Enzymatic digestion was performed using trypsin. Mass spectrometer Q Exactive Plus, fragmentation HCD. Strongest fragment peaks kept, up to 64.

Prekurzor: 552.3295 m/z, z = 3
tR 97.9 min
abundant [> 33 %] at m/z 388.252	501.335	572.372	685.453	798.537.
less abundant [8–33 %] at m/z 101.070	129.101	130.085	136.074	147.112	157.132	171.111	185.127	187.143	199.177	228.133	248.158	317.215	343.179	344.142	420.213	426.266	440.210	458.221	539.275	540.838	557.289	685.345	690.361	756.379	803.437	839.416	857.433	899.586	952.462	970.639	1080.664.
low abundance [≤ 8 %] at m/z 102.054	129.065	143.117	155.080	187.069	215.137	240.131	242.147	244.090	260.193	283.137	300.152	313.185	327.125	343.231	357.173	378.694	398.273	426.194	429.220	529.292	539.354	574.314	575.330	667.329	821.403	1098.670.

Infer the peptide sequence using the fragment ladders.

The precursor appears at m/z 552.3295 with charge 3+; its neutral mass is 1653.967 Da.

Stepping through the y ions from the C-terminus, beginning from water plus a proton (19.018):
y1 147.112: +128.094 = K
y2 260.193: +113.081 = L/I
y3 317.215: +57.022 = G
y4 388.252: +71.037 = A
y5 501.335: +113.083 = L/I
y6 572.372: +71.037 = A
y7 685.453: +113.081 = L/I
y8 798.537: +113.084 = L/I
y9 899.586: +101.049 = T
y11 1098.670: +199.084 = a gap (could be A + Q, in either order)
Spacing between the final y ion and MH+: 556.30 = a stretch of undetermined residues

b series, read from the N-terminus, beginning at a proton (1.007):
b2 171.111: +170.104 = a gap (could be A + V, or G + L/I, in either order)
b3 300.152: +129.041 = E
b4 357.173: +57.021 = G
b5 458.221: +101.048 = T
b6 557.289: +99.068 = V
b7 685.345: +128.056 = Q
b8 756.379: +71.034 = A
b9 857.433: +101.054 = T

These singly charged ions give only part of the sequence: <gap 170.104>EGTVQATLLALAGLK. Leu and Ile weigh the same, so both are written L.

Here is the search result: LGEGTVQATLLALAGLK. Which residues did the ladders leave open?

The gap of 170.104 is LG, calculated 170.106.
Total: 1653.967 Da calculated, 1653.967 Da from the precursor.

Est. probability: 99%
Marked peaks: {"y7": 685.453, "y6": 572.372, "y8": 798.537, "y5": 501.335, "y4": 388.252, "b9-H2O": 839.416, "y3": 317.215, "y9": 899.586, "b2": 171.111, "b6-H2O": 539.275, "y1": 147.112, "immonium Q": 101.070, "internal TL-CO": 187.143, "b7": 685.345, "b6": 557.289, "b5-H2O": 440.210, "y1-H2O": 129.101, "b8": 756.379, "internal VQ": 228.133, "b5": 458.221, "internal LA": 185.127, "y11-H2O": 1080.664, "b9": 857.433, "y11-H2O(2+)": 540.838, "internal LA-CO": 157.132, "y1-NH3": 130.085, "internal ALAG": 313.185, "internal GE": 187.069, "a2": 143.117, "immonium E": 102.054, "internal TL": 215.137, "internal LAG": 242.147, "internal GEG": 244.090, "internal AG": 129.065, "a6": 529.292, "y11": 1098.670, "b7-H2O": 667.329, "y7(2+)": 343.231, "b3": 300.152, "y2": 260.193, "b4": 357.173}